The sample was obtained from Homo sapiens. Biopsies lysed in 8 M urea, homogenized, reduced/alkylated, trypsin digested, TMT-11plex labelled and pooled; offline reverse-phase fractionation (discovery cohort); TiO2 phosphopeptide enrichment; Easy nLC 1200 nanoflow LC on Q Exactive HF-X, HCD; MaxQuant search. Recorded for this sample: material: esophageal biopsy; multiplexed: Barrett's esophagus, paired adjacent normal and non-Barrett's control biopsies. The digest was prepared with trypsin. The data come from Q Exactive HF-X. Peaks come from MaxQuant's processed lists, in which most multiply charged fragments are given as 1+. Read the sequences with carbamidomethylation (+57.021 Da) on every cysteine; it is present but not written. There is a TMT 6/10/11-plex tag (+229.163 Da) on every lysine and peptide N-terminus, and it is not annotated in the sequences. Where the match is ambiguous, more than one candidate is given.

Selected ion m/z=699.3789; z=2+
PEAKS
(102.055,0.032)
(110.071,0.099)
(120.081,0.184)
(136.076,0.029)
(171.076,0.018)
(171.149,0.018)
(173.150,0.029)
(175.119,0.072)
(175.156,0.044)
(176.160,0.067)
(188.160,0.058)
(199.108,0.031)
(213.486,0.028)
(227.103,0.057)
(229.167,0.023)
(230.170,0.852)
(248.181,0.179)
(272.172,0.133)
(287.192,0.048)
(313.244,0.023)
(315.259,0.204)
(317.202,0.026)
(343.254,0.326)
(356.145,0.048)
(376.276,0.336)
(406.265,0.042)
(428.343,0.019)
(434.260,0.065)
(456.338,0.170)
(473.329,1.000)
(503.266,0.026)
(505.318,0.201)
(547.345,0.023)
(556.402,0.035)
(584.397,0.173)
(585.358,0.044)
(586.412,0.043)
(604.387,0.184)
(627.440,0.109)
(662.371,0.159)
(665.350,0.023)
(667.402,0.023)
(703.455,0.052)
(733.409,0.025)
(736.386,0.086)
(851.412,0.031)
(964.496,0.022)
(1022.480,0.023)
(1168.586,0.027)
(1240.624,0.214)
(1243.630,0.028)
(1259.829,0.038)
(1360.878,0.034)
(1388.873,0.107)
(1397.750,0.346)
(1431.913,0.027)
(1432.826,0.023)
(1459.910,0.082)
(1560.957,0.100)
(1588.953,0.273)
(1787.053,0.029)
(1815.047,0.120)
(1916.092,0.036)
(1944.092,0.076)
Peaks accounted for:
102.055  imm. E
120.081  imm. F
230.170  whole tag
287.192  b1+
376.276  y1+
406.265  a2+
434.260  b2+
505.318  y2+
547.345  b3+
662.371  b4+
665.350  y3+
733.409  b5+
736.386  y4+
851.412  y5+
964.496  y6+
1022.480  b7+
1397.750  parent+
Peptide candidates:
  GFLDACEK [firm]
Mods: only the fixed ones | Theoretical neutral mass: 1396.7426 Da | Error: +0.4 ppm | Cleavages seen: 7 of 7 | Order not shown by the fragments: none